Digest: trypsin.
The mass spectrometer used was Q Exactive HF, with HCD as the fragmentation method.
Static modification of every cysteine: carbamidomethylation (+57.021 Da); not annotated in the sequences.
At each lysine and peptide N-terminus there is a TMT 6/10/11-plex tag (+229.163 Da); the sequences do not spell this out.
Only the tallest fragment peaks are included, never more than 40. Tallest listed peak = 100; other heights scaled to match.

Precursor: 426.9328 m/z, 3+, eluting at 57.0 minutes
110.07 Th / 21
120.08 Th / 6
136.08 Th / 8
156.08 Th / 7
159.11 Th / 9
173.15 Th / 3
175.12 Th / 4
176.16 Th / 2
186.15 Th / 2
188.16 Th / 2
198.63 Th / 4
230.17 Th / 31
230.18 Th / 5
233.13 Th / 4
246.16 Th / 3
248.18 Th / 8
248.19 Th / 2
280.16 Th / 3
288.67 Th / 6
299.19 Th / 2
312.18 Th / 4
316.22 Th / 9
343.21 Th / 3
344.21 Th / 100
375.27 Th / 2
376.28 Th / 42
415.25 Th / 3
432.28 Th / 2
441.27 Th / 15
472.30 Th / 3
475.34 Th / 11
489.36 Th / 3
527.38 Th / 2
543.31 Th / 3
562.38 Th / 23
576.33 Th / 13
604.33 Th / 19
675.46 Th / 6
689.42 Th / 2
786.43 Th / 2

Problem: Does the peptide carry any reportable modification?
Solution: Nope.

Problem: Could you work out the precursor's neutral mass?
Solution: With 1.00728 as the proton mass, (m/z − 1.00728) × 3 = 1277.777 Da.

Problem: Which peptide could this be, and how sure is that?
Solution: NPYLSVK, firm

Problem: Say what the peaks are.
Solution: b1 at 344.21, y1 at 376.28, whole tag at 230.17, y3 at 562.38, b3 at 604.33, b2 at 441.27, a3 at 576.33, y2 at 475.34, a1 at 316.22, Y immonium at 136.08, y4 at 675.46, b5-18 at 786.43

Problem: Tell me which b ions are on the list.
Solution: b1, b2 and b3.

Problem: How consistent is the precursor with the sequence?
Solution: Using the theoretical m/z of 426.9322, one obtains an error of +1.3 ppm.